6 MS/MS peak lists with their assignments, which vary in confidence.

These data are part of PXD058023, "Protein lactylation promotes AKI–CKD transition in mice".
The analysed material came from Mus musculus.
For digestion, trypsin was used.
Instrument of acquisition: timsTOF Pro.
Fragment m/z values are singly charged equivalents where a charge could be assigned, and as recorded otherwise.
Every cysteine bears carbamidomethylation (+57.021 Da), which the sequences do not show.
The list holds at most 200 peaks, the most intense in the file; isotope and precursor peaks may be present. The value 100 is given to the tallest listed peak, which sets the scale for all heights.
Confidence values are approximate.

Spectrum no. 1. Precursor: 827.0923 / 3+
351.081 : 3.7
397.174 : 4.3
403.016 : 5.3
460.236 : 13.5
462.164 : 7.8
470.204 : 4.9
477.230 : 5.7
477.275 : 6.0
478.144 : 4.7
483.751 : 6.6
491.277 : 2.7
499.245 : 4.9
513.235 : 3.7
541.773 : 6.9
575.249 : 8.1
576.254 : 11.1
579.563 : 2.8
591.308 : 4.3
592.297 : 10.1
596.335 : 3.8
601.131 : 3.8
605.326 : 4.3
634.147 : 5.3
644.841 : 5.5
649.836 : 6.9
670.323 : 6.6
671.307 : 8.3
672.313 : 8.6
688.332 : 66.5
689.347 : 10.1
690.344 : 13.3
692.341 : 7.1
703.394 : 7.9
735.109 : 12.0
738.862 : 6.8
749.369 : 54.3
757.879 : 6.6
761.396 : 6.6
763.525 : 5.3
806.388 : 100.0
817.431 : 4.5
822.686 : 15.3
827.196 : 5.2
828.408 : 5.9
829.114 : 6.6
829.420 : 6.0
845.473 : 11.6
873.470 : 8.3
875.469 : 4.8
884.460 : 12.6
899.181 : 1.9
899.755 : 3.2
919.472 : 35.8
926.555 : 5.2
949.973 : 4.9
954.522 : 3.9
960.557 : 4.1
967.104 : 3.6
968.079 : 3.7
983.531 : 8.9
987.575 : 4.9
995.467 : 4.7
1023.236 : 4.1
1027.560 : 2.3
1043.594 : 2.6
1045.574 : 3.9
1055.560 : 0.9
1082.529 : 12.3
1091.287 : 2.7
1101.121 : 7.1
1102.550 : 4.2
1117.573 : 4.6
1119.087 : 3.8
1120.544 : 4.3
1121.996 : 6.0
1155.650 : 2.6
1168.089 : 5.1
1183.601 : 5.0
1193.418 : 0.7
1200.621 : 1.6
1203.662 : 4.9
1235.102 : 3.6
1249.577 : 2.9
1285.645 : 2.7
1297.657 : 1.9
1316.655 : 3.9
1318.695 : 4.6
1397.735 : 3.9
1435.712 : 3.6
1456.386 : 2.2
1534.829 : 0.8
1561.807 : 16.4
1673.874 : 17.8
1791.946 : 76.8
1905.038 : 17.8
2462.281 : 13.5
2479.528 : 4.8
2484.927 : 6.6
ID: ISENMIPVVAEK[hydroxyisobutyryl]YLGGTDDLTK
How sure: high
Elemental formula: C109H179N25O38S
Precursor error: -0.5 ppm
Share of listed intensity explained: 53%
Protein: Carboxylesterase 1D (Ces1d, Q8VCT4)
Explained peaks:
y9²⁺: 460.236
internal SENM: 462.164
y10²⁺: 541.773
b5: 575.249
y5: 591.308
b6-H2O: 670.323
b6-NH3: 671.307
b6: 688.332
y6: 692.341
y7: 749.369
y8: 806.388
b8: 884.460
y9: 919.472
b9: 983.531
y10: 1082.529
b11: 1183.601
b12: 1397.735
b14: 1673.874
y16: 1791.946
y17: 1905.038

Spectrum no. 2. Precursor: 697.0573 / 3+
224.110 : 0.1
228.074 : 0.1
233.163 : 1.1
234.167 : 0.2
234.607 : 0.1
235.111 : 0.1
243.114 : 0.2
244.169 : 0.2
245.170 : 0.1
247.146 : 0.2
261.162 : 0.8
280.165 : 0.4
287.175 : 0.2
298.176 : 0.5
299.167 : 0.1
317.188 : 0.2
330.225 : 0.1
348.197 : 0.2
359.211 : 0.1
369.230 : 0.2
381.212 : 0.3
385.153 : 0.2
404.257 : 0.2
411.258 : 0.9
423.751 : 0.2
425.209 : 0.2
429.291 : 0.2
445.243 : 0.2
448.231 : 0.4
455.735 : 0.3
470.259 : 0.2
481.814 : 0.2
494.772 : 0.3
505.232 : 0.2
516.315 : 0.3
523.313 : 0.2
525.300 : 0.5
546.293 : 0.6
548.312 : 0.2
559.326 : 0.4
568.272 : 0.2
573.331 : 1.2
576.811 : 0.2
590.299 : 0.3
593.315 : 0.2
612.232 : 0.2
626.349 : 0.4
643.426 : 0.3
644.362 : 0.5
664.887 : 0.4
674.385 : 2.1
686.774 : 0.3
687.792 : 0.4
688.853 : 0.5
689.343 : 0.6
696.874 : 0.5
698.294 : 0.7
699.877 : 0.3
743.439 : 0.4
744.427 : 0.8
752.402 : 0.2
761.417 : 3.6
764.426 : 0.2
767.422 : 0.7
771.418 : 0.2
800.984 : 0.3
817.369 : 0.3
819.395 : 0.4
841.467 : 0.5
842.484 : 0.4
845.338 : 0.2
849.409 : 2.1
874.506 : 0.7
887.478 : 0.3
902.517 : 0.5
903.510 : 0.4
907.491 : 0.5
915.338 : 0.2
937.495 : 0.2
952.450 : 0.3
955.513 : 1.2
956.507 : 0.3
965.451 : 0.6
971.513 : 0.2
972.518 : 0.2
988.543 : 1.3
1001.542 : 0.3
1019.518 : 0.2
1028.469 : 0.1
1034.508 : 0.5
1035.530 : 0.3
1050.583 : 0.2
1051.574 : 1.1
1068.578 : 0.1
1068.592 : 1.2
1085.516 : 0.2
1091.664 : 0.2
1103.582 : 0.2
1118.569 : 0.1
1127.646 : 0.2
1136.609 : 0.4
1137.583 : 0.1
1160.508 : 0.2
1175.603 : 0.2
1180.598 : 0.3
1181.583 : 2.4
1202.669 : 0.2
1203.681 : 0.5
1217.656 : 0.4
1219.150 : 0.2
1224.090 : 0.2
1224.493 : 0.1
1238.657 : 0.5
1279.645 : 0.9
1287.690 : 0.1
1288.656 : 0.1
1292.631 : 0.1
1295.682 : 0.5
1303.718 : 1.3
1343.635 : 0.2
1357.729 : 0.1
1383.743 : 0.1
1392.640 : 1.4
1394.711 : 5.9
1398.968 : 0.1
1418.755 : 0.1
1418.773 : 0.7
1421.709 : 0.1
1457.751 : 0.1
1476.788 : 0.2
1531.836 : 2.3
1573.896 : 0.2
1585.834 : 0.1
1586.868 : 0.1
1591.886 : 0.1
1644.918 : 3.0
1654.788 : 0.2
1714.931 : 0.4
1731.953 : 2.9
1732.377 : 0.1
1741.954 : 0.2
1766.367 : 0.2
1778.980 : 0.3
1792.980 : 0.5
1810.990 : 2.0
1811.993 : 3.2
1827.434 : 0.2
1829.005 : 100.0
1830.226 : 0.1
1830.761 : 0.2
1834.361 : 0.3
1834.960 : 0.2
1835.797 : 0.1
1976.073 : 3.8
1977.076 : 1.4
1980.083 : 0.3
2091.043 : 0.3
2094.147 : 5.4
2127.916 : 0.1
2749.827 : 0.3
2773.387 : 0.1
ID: LFPSLLDTK[hydroxyisobutyryl]NLSTGSGKPK
How sure: high
Elemental formula: C94H157N23O30
Precursor error: +1.6 ppm
Share of listed intensity explained: 72%
Protein: Glycine N-acyltransferase (Glyat, Q91XE0)
Explained peaks:
a2: 233.163
a2 13C: 234.167
y2: 244.169
b2: 261.162
internal PSL-H2O: 280.165
y6²⁺: 287.175
internal PSL: 298.176
y8²⁺: 381.212
internal PSLL: 411.258
b4: 445.243
y10²⁺: 494.772
y5: 516.315
y6: 573.331
y7: 674.385
b12-NH3²⁺: 699.877
y8: 761.417
y9: 874.506
y10-NH3: 971.513
y10: 988.543
y11: 1202.669
y12: 1303.718
y13: 1418.755
y14: 1531.836
y15: 1644.918
y16-NH3: 1714.931
y16: 1731.953
y17-H2O: 1810.990
y17-NH3: 1811.993
y17: 1829.005
y18: 1976.073
y18 13C: 1977.076

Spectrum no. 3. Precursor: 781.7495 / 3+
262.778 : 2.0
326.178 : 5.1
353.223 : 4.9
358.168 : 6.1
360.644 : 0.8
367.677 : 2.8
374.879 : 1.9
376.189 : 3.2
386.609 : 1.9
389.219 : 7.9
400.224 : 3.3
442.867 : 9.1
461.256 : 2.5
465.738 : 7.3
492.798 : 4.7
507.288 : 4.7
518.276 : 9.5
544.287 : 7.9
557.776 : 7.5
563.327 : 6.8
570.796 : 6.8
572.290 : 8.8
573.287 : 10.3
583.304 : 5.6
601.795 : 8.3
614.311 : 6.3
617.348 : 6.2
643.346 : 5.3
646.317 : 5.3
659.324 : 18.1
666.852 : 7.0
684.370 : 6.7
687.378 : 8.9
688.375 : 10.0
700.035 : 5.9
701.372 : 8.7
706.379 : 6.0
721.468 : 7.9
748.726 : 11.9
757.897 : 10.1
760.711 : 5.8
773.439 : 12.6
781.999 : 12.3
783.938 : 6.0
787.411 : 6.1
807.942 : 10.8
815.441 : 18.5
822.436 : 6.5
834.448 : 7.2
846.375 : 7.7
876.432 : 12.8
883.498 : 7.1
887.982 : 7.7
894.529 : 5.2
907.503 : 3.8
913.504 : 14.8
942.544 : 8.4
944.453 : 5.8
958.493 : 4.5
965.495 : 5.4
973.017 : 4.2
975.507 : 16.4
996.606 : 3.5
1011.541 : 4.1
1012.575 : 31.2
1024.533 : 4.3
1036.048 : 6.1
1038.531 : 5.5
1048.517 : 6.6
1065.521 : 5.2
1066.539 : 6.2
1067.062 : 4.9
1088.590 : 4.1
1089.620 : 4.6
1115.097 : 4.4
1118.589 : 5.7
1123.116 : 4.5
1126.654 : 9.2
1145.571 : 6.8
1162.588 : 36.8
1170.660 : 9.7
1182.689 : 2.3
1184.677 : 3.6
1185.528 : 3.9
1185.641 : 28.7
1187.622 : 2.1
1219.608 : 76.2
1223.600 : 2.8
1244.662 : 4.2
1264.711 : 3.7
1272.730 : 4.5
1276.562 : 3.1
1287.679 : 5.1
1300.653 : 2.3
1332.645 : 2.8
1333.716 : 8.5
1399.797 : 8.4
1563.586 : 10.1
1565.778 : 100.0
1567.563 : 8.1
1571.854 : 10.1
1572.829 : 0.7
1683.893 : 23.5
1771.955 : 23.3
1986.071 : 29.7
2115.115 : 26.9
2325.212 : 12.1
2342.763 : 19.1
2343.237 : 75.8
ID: VEEK[hydroxyisobutyryl]SAVDLTPIVVEDKEEK
How sure: high
Elemental formula: C102H171N23O39
Precursor error: +6.9 ppm
Share of listed intensity explained: 28%
Protein: Chromodomain-helicase-DNA-binding protein 4 (Chd4, Q6PDQ2)
Explained peaks:
b3: 358.168
b10-H2O²⁺: 570.796
b4: 572.290
b5: 659.324
y19³⁺: 748.726
y13²⁺: 757.897
b14²⁺: 783.938
y15-NH3²⁺: 834.448
y7: 876.432
b8: 944.453
y8-NH3: 958.493
y8: 975.507
y9: 1088.590
y10: 1185.641
y12: 1399.797
y16: 1771.955
y17: 1986.071
y18: 2115.115
precursor: 2343.237

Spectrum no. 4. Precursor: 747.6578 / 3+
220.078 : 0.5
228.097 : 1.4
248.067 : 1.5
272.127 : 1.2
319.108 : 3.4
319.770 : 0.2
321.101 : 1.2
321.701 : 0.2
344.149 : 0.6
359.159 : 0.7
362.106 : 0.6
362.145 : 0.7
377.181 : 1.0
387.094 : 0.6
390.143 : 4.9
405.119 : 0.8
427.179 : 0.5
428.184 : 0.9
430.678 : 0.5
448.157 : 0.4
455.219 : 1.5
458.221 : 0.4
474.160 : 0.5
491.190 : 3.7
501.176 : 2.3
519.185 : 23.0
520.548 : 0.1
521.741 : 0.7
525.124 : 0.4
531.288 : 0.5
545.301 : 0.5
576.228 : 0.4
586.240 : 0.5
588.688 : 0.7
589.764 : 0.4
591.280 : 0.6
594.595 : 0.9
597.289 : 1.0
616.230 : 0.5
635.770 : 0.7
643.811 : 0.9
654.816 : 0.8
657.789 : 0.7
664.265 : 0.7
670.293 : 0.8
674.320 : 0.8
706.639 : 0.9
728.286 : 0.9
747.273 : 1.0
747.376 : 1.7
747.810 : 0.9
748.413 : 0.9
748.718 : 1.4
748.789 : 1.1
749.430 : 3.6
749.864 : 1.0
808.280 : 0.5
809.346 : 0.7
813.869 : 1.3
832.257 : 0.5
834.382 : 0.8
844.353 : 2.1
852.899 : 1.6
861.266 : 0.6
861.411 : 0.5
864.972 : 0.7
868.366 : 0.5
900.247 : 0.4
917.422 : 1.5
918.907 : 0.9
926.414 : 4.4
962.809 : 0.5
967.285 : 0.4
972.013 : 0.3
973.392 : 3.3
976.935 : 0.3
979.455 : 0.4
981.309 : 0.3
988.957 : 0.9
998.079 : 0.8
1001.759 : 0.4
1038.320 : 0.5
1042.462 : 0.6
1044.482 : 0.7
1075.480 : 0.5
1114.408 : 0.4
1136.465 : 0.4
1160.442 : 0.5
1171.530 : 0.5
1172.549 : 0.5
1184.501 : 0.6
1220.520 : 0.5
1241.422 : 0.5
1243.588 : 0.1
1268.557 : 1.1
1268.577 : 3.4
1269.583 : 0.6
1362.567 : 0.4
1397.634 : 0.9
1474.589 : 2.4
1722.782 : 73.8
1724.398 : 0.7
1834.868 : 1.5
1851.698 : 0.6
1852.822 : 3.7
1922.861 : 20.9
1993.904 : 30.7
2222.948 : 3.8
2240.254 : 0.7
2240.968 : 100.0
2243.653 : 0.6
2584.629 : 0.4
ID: SCAAEPEVEPEAHEGDGDK[hydroxyisobutyryl]K
How sure: very low
Explained peaks:
a2: 220.078
b2: 248.067
b3: 319.108
b4: 390.143
internal AEPE: 427.179
a5: 491.190
b5-H2O: 501.176
b5: 519.185
y9²⁺: 521.741
b6: 616.230
y7: 834.382
b8: 844.353
y15-H2O²⁺: 852.899
y16-H2O²⁺: 917.422
y16²⁺: 926.414
b9: 973.392
y18-NH3²⁺: 988.957
y9: 1042.462
y10: 1171.530
y11: 1268.577
y11 13C: 1269.583
y12: 1397.634
y15: 1722.782
y17: 1922.861
y18: 1993.904
precursor: 2240.968

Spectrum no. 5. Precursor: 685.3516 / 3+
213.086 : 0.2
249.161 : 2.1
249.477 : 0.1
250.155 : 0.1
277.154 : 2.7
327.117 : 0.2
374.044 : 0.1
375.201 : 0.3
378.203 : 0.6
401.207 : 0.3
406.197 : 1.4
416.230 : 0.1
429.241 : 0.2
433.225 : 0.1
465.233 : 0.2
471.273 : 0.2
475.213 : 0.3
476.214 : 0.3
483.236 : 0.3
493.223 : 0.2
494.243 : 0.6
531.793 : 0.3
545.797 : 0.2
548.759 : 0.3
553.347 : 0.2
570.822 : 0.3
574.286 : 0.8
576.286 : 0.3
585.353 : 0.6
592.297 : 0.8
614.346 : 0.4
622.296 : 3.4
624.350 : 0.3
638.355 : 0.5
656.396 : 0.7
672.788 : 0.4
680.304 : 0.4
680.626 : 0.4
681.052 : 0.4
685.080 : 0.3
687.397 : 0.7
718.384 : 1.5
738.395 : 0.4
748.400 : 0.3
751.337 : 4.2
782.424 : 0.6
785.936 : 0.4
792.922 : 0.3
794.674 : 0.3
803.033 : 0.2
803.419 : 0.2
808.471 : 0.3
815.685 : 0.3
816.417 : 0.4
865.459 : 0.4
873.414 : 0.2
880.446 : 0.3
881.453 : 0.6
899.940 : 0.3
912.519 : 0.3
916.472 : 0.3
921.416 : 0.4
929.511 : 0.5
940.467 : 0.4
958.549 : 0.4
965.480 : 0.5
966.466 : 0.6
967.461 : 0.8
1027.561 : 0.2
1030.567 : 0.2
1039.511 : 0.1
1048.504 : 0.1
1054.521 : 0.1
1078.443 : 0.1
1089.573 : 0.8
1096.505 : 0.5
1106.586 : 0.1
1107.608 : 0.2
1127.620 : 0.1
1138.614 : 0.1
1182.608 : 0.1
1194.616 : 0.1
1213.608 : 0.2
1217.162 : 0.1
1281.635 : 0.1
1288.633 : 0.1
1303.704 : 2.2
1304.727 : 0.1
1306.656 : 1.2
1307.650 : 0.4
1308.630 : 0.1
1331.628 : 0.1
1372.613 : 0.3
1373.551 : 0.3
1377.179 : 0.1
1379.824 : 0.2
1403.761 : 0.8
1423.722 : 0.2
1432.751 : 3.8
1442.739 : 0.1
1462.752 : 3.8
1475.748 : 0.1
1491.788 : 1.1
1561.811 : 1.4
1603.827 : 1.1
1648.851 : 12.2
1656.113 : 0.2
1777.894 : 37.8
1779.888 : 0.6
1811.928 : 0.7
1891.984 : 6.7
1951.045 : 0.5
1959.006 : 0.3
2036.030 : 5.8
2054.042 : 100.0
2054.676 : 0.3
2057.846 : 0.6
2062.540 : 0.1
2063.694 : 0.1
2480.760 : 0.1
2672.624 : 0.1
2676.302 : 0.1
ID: YLESVRPLMK[hydroxyisobutyryl]EGDFQR
How sure: very low
Explained peaks:
a2: 249.161
b2: 277.154
a3: 378.203
b3: 406.197
y3-NH3: 433.225
a4: 465.233
b4-H2O: 475.213
y7²⁺: 483.236
b4: 493.223
y8²⁺: 548.759
b5-H2O: 574.286
b5: 592.297
y5: 622.296
b6: 748.400
y6: 751.337
y13-NH3²⁺: 816.417
y14-H2O²⁺: 880.446
b15²⁺: 940.467
y7: 965.480
b9: 1089.573
y8: 1096.505
y10-H2O: 1288.633
b10: 1303.704
y10: 1306.656
y10 13C: 1307.650
b11: 1432.751
y11: 1462.752
y12: 1561.811
y13: 1648.851
y14: 1777.894
precursor: 2054.042

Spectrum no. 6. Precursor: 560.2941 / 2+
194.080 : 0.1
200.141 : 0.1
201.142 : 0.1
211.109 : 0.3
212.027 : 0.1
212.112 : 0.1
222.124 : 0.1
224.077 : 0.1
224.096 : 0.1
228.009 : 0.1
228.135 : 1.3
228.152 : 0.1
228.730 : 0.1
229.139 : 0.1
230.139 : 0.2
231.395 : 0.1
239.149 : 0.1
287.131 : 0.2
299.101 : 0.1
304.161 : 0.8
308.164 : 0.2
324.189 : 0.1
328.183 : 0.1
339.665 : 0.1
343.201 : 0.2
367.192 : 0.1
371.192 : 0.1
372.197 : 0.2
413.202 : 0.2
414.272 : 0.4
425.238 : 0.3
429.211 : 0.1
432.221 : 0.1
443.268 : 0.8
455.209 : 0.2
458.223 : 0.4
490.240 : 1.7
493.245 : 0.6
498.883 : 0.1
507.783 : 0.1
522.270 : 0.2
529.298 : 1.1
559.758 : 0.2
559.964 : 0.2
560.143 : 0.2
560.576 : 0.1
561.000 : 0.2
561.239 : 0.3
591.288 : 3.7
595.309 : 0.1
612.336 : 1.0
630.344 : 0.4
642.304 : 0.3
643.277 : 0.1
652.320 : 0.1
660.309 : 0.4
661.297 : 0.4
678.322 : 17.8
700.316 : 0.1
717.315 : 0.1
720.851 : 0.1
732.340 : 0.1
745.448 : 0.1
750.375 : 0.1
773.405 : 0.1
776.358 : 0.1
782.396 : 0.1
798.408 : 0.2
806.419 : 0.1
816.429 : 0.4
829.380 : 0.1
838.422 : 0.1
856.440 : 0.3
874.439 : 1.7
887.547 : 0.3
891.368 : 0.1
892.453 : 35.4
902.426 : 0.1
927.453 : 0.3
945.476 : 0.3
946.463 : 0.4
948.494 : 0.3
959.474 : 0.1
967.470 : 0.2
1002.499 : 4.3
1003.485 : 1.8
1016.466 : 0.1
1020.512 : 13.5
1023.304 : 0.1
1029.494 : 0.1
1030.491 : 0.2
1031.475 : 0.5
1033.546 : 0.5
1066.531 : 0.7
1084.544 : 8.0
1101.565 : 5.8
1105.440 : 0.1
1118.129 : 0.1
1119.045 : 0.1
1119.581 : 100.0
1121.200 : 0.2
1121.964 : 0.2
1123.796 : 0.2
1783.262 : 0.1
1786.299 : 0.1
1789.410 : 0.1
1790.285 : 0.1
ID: VQK[hydroxyisobutyryl]STWER
How sure: high
Elemental formula: C49H78N14O16
Precursor error: +1.5 ppm
Share of listed intensity explained: 88%
Explained peaks:
a2: 200.141
b2-NH3: 211.109
b2-NH3 13C: 212.112
b2: 228.135
b2 13C: 229.139
y2: 304.161
y5²⁺: 339.665
a3: 414.272
b3-NH3: 425.238
y3: 490.240
b4: 529.298
y4: 591.288
b5-H2O: 612.336
b5: 630.344
y5-H2O: 660.309
y5-NH3: 661.297
y5: 678.322
b6-H2O: 798.408
b6: 816.429
y6-H2O: 874.439
y6: 892.453
b7-H2O: 927.453
b7: 945.476
y7-H2O: 1002.499
y7-NH3: 1003.485
y7: 1020.512
precursor: 1119.581